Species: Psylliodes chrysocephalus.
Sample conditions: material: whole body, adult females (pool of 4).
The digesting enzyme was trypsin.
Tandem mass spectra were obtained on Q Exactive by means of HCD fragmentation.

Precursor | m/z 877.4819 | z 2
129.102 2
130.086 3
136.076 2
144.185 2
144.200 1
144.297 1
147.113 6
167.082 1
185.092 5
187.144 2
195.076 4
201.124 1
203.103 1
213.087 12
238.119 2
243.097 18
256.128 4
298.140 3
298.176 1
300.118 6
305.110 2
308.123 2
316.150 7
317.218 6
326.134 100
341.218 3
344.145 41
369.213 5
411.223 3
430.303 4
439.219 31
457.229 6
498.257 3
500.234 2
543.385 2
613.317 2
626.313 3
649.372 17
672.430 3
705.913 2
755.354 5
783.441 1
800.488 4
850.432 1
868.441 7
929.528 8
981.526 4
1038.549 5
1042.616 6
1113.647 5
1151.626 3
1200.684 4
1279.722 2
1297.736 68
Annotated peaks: 326.13 is b3-H2O; 1297.74 is y12; 344.15 is b3; 439.22 is b4-H2O; 243.10 is b2; 649.37 is y12++; 929.53 is y8; 316.15 is a3; 457.23 is b4; 147.11 is y1; 317.22 is y3; 1042.62 is y9; 369.21 is LPSA internal; 185.09 is PS internal; 1113.65 is y10; 1200.68 is y11; 256.13 is PSA internal; 430.30 is y4; 800.49 is y7; 498.26 is PSAIE internal; 672.43 is y6; 626.31 is PSAIEQ internal; 130.09 is y1-NH3; 543.39 is y5; 1279.72 is y12-H2O; 238.12 is PSA-H2O internal; 129.10 is y1-H2O; 705.91 is y13++; 500.23 is IEQE internal; 167.08 is PS-H2O internal; 298.18 is LPS internal
Assignment: [Acetyl]-AETLPSAIEQELLGIK (0.99)
Formula: C78H132N18O27
Theoretical neutral mass: 1752.9509 Da
Precursor error: -1.0 ppm
Share of listed intensity explained: 83%
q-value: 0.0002
Precursor neutral mass: 1752.949 Da